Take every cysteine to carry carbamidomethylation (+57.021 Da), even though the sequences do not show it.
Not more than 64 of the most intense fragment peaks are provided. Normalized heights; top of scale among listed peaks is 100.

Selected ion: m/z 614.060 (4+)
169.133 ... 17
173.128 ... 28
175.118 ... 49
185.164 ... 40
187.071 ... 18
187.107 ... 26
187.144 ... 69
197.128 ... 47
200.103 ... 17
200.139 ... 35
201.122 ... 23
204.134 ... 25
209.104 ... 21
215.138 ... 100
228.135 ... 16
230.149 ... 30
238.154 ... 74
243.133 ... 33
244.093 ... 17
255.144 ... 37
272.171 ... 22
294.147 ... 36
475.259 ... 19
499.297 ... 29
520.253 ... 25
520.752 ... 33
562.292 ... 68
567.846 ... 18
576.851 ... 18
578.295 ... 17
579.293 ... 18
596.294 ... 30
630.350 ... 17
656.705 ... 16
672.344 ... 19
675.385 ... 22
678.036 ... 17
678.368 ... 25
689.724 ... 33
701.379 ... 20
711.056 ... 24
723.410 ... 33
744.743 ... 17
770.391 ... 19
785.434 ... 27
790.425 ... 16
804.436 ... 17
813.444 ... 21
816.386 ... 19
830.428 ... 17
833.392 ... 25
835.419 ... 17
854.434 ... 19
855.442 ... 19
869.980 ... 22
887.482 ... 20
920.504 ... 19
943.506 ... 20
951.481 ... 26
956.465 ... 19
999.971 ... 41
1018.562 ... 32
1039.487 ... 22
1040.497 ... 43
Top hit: ELLVSGGEEGGEKKDSYLSAASAR
Conf.: highly likely
Mods: none
Molecular formula: C103H169N29O40
Calculated monoisotopic mass: 2452.2082 Da
Bond coverage: 8 of 23
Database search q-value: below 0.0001
Protein: Uncharacterized protein (PTTT1_LOCUS2780, A0A8J9WZL0)
Location: 101-124
Species: Phaeodactylum tricornutum
Observed mass: 2452.211 Da
Order taken from the database: E1-L2, L3-V4, S5-E9, G10-K14, D15-Y17, A20-A23
Assigned peaks:
175.118	y1 +R
475.259	y5
562.292	y6 +S
675.385	y7 +L
1040.497	y10 +DSY
520.752	y10(2+)
770.391	y15(2+)
999.971	y20(2+)
243.133	b2 +EL
215.138	a2
244.093	internal GGE

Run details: Species sampled: Phaeodactylum tricornutum. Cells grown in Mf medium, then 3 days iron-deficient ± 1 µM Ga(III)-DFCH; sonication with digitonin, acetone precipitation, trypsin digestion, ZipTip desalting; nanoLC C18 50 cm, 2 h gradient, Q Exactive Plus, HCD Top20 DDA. Experimental condition: material: cells. Peptides were generated by digestion with trypsin. For these measurements the instrument was Q Exactive Plus.